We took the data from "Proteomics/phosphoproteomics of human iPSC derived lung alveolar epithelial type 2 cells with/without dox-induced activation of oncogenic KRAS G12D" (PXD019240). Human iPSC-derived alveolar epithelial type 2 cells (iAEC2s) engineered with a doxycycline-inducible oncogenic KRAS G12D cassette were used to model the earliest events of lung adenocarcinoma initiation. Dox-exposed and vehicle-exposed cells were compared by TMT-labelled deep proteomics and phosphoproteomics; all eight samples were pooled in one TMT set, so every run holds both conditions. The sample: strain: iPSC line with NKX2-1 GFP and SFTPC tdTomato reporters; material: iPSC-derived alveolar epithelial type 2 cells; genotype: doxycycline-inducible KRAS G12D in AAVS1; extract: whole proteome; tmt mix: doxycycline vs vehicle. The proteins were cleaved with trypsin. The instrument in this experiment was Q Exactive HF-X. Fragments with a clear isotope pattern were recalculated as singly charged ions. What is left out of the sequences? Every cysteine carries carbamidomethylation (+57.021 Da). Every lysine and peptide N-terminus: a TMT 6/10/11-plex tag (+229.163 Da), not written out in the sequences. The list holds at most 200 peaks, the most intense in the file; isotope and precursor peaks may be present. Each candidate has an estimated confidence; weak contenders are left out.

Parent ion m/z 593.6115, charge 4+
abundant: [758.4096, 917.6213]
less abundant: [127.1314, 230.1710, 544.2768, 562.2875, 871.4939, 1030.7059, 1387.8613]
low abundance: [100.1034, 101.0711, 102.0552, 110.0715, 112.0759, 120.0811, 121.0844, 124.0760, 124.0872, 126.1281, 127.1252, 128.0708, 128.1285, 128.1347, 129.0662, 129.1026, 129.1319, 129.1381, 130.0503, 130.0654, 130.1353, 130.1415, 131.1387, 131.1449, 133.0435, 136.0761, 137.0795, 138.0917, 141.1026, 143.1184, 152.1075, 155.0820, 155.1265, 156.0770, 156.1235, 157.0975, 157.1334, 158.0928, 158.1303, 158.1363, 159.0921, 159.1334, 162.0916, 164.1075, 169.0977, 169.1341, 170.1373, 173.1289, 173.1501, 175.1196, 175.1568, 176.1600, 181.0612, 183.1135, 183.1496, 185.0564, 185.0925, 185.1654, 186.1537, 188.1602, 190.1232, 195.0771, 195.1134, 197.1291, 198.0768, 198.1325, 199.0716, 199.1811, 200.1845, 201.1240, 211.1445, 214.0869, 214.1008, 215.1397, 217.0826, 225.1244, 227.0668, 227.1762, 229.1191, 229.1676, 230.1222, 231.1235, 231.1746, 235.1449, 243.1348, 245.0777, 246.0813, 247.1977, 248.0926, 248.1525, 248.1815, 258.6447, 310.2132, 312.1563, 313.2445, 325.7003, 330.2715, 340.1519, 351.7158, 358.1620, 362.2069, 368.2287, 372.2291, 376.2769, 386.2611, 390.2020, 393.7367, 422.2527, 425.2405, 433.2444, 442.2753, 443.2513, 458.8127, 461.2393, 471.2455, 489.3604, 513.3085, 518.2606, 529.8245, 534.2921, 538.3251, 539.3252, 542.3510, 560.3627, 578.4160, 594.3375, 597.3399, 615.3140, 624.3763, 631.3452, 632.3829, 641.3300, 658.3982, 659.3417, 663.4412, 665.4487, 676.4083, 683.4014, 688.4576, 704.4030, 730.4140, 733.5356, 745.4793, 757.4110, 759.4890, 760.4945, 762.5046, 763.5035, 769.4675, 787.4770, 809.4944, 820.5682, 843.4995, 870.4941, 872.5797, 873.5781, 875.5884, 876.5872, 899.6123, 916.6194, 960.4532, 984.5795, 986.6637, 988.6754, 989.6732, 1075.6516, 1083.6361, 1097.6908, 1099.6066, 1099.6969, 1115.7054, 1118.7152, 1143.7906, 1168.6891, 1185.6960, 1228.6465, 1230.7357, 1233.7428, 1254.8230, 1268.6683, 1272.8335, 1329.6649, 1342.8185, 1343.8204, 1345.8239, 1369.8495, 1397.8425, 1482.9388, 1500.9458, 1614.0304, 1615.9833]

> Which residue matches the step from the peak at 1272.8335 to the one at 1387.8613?
The residue mass of aspartate (D) is 115.0269, which matches the gap of 115.0278.

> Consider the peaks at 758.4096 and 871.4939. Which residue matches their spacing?
A gap of 113.0843 fits leucine or isoleucine (L/I), residue mass 113.0841.

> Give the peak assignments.
376.2769  y1 +K
733.5356  y2 +K
820.5682  y3 +S
917.6213  y4 +P
1030.7059  y5 +L
1143.7906  y6 +I
1272.8335  y7 +E
1387.8613  y8 +D
1500.9458  y9 +I
1614.0304  y10 +I
390.2020  b1 +C
461.2393  b2 +A
562.2875  b3 +T
659.3417  b4 +P
758.4096  b5 +V
871.4939  b6 +I
984.5795  b7 +I
1099.6066  b8 +D
1228.6465  b9 +E
899.6123  y4-H2O
1254.8230  y7-H2O
1369.8495  y8-H2O
1482.9388  y9-H2O
544.2768  b3-H2O
641.3300  b4-H2O
362.2069  a1
433.2444  a2
534.2921  a3
631.3452  a4
730.4140  a5
843.4995  a6
157.0975  internal PS-CO
169.1341  internal PV-CO
183.1496  internal LP-CO
185.0925  internal PS
197.1291  internal PV
199.1811  internal II-CO
201.1240  internal ID-CO
211.1445  internal LP
215.1397  internal EI-CO
217.0826  internal DE-CO
225.1244  internal EI-H2O
227.0668  internal DE-H2O
227.1762  internal II
229.1191  internal ID
243.1348  internal EI
245.0777  internal DE
310.2132  internal PVI
340.1519  internal IDE-H2O
358.1620  internal IDE
471.2455  internal IIDE
538.3251  internal PVIID
542.3510  internal PSK
102.0552  E immonium
133.0435  C(cam) immonium
230.1710  tag ion
126.1281  tag reporter
127.1252  tag reporter
127.1314  tag reporter
128.1285  tag reporter
128.1347  tag reporter
129.1319  tag reporter
129.1381  tag reporter
130.1353  tag reporter
130.1415  tag reporter
131.1387  tag reporter
131.1449  tag reporter
170.1373  internal PV-CO isotope
198.1325  internal PV isotope
200.1845  internal II-CO isotope
230.1222  internal ID isotope
231.1746  tag ion isotope
246.0813  internal DE isotope

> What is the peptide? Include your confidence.
CATPVIIDEILPSKK
Confidence: 0.99

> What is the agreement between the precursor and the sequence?
Computed m/z 593.6114, giving +0.2 ppm error.